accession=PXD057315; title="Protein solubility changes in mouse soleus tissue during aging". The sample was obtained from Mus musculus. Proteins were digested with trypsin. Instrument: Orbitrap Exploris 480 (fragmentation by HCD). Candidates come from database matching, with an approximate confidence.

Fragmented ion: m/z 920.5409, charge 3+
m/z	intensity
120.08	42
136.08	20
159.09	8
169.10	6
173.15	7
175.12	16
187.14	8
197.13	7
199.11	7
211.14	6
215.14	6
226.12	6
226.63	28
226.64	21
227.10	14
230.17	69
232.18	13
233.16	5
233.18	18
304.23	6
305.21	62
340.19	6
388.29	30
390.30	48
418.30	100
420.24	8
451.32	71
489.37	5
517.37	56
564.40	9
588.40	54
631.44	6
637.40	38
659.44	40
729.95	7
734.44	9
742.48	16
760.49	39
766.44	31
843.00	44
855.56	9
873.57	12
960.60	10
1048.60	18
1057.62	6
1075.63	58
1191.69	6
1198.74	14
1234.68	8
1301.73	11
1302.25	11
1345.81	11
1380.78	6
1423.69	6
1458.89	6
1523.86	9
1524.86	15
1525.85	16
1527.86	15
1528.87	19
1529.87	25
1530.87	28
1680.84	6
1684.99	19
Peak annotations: 451.32 y(1), 637.40 y(2), 766.44 y(3), 1198.74 y(4), 1345.81 y(5), 1458.89 y(6), 729.95 y(6) 2+, 1684.99 y(8), 843.00 y(8) 2+, 418.30 b(1), 517.37 b(2), 588.40 b(3), 659.44 b(4), 760.49 b(5), 873.57 b(6), 960.60 b(7), 1075.63 b(8), 1301.73 b(10), 742.48 b(5)-H2O, 855.56 b(6)-H2O, 1057.62 b(8)-H2O, 390.30 a(1), 489.37 a(2), 631.44 a(4), 187.14 internal TL-CO, 197.13 internal TL-H2O, 199.11 internal PE-CO, 215.14 internal TL, 227.10 internal PE, 340.19 internal PEL, 1048.60 internal PELFK(+304.21)E, 120.08 imm. F, 159.09 imm. W, 305.21 whole tag
First choice: (+304.21)-IVAATLSDPELFK(+304.21)EWK(+304.21) (99%)
Modifications: a TMTpro tag on the N-terminus, a TMTpro tag on K13 and a TMTpro tag on K16 | Formula: C111[13C]21H210N22[15N]6O34 | Precursor error: -3.0 ppm | Explained intensity: 67% | From protein: Aspartate aminotransferase, cytoplasmic (Got1, P05201) | Position in protein: 306-321 | Taxon: Mus musculus | Stretches of unproven order: P9-E10